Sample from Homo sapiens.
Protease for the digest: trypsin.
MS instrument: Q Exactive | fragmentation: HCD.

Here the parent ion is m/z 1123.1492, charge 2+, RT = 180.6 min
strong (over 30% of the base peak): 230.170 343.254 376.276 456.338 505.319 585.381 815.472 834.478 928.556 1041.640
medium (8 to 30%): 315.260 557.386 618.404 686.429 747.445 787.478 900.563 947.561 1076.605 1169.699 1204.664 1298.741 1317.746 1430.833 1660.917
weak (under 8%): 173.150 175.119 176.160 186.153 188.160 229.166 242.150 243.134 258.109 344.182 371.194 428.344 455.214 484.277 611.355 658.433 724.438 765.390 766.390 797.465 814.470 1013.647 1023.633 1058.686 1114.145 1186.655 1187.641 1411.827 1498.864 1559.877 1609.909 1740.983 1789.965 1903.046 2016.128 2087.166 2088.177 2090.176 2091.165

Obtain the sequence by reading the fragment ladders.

The precursor at m/z 1123.1492, charge 2+, has a neutral mass of 2244.284 Da.

y series, C-terminal end first, starting from the mass of water plus a proton (19.018):
y1 376.276: +357.258 = K(+229.16)
y2 505.319: +129.043 = E
y3 618.404: +113.085 = L/I
y4 747.445: +129.041 = E
y5 834.478: +87.033 = S
y6 947.561: +113.083 = L/I
y7 1076.605: +129.044 = E
y8 1204.664: +128.059 = Q
y9 1317.746: +113.082 = L/I
y10 1430.833: +113.087 = L/I
y11 1559.877: +129.044 = E
y12 1660.917: +101.040 = T
y13 1789.965: +129.048 = E
y14 1903.046: +113.081 = L/I
What is left from the last y ion to MH+: 342.25 = L/I with the terminal +229.16

Beginning at a proton (1.007), read the b ions from the N-terminus:
b1 343.254: +342.247 = L/I with the terminal +229.16
b2 456.338: +113.084 = L/I
b3 585.381: +129.043 = E
b4 686.429: +101.048 = T
b5 815.472: +129.043 = E
b6 928.556: +113.084 = L/I
b7 1041.640: +113.084 = L/I
b8 1169.699: +128.059 = Q
b9 1298.741: +129.042 = E
b10 1411.827: +113.086 = L/I
b11 1498.864: +87.037 = S
b13 1740.983: +242.119 = possibly E + L/I, or N + Q (order not shown)
The gap from the last b ion to the whole peptide (MH+, less water) is 486.30, which corresponds to possibly E + K(+229.16) (order not shown)

Sequence matched: [+229.1629]-LLETELLQEISEIEK[+229.1629] (theoretical mass 2244.287 Da). These steps cannot tell L from I.

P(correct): 0.99
Explained peaks: 230.170 tag ion | 242.150 int(LQ) | 243.134 int(LE) | 258.109 int(QE) | 315.260 a1 | 343.254 b1 | 344.182 int(LET) | 371.194 int(LQE) | 376.276 y1 | 428.344 a2 | 456.338 b2 | 484.277 int(ELLQ) | 505.319 y2 | 557.386 a3 | 585.381 b3 | 618.404 y3 | 658.433 a4 | 686.429 b4 | 747.445 y4 | 787.478 a5 | 797.465 b5-H2O | 815.472 b5 | 834.478 y5 | 900.563 a6 | 928.556 b6 | 947.561 y6 | 1013.647 a7 | 1023.633 b7-H2O | 1041.640 b7 | 1076.605 y7 | 1114.145 prec-H2O 2+ | 1169.699 b8 | 1186.655 y8-H2O | 1187.641 y8-NH3 | 1204.664 y8 | 1298.741 b9 | 1317.746 y9 | 1411.827 b10 | 1430.833 y10 | 1498.864 b11 | 1559.877 y11 | 1660.917 y12 | 1740.983 b13 | 1789.965 y13 | 1903.046 y14